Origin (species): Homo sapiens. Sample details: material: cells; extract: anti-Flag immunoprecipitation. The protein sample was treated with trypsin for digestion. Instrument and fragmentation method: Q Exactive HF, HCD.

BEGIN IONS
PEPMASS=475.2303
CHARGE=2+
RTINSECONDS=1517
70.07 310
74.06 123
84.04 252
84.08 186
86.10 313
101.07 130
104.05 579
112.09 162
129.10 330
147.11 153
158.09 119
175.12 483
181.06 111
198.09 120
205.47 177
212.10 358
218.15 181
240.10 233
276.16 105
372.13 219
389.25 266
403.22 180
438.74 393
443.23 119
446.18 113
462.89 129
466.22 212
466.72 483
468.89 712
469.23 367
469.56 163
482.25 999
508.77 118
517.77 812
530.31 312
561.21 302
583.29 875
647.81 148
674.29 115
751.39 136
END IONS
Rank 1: RC[Carbamidomethyl]DELTR 0.35; alternatively RC[Propionamide]DDLTR 0.10; alternatively another sequence or form 0.55
Annotation, taking the likeliest candidate:
74.06 → immonium T
84.04 → immonium E-18
86.10 → immonium L/I
112.09 → immonium R-17
158.09 → y1-17
175.12 → y1
389.25 → y3
466.22 → p-18^2
466.72 → p-17^2
561.21 → b4
674.29 → b5